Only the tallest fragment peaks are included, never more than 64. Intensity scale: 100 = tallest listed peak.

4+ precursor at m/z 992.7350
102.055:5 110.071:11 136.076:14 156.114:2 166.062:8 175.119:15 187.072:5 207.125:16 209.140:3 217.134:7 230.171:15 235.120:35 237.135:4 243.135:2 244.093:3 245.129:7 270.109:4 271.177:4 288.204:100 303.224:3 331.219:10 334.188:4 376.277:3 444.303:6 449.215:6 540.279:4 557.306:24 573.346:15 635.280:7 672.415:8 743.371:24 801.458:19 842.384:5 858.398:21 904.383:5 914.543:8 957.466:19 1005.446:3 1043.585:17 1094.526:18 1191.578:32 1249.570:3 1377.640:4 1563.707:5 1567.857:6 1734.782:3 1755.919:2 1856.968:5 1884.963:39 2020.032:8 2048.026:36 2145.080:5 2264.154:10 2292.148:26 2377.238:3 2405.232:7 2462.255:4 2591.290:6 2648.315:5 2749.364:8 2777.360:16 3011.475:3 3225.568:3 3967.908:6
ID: (+229.16)-TLEVEIEPGVRDGMEYPFIGEGEPHVDGEPGDLR
Est. probability: 0.99
Not ruled out: none in contention
PTMs: a TMT 6/10/11-plex tag on the N-terminus | Calculated monoisotopic mass: 3966.9149 Da | Intensity explained: 96% | Precursor neutral mass: 3966.911 Da | Order not shown by the fragments: P8-D12, G13-M14, G28-E29, P30-D32
Labelled peaks: 175.12 = y1; 288.20 = y2; 557.31 = y5; 743.37 = y7; 858.40 = y8; 957.47 = y9; 1094.53 = y10; 1191.58 = y11; 1377.64 = y13; 1563.71 = y15; 331.22 = b1; 444.30 = b2; 573.35 = b3; 672.42 = b4; 801.46 = b5; 914.54 = b6; 1043.59 = b7; 1567.86 = b12; 1755.92 = b14; 1884.96 = b15; 2048.03 = b16; 2145.08 = b17; 2292.15 = b18; 2405.23 = b19; 2462.26 = b20; 2591.29 = b21; 2648.32 = b22; 2777.36 = b23; 3011.48 = b25; 3225.57 = b27; 271.18 = y2-NH3; 540.28 = y5-NH3; 303.22 = a1; 1856.97 = a15; 2020.03 = a16; 2264.15 = a18; 2377.24 = a19; 2749.36 = a23; 3967.91 = prec; 187.07 = GE internal; 207.13 = PH-CO internal; 209.14 = HV-CO internal; 217.13 = PF-CO internal; 235.12 = PH internal; 237.14 = HV internal; 243.14 = LE internal; 244.09 = GEG internal; 245.13 = PF internal; 270.11 = PGD internal; 334.19 = PHV internal; 449.22 = PHVD internal; 635.28 = PHVDGE internal; 102.06 = imm. E; 110.07 = imm. H; 136.08 = imm. Y; 230.17 = intact tag

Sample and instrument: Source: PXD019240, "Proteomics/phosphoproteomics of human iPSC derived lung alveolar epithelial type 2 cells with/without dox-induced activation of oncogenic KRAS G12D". The sample under study is from Homo sapiens. Recorded for this sample: strain: iPSC line with NKX2-1 GFP and SFTPC tdTomato reporters; material: iPSC-derived alveolar epithelial type 2 cells; genotype: doxycycline-inducible KRAS G12D in AAVS1; extract: whole proteome; tmt mix: doxycycline vs vehicle. Proteolysis: trypsin. Measured on Q Exactive HF-X. Charge deconvolution was applied to those fragments whose charge was readable.